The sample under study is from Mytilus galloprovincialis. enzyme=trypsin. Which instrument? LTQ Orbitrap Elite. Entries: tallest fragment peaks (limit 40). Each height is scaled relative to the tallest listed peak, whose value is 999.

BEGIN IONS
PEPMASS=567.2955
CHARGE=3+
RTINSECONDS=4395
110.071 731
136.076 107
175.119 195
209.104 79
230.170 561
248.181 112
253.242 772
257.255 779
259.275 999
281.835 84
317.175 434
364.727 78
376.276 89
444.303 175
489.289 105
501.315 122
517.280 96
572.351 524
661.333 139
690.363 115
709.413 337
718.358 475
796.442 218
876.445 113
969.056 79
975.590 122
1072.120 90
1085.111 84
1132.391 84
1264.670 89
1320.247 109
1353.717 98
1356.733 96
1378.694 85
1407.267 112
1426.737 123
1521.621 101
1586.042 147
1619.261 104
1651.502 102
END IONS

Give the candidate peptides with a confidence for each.
[TMT6plex]-ESASGGWSHANVLR (99%)

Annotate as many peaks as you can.
110.071 immonium H; 230.170 intact tag; 572.351 y5; 718.358 b6; 709.413 y6; 796.442 y7; 175.119 y1; 661.333 b5; 501.315 y4; 690.363 a6; 489.289 a3; 517.280 b3

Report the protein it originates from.
60 kDa SS-A/Ro ribonucleoprotein (MGAL_10B068729, A0A8B6H887), residues 174 to 187.

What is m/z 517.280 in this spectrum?
You are looking at b3 at m/z 517.280, which corresponds to the first 3 residues (ESA), charge 1+.

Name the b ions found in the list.
b3, b5 and b6.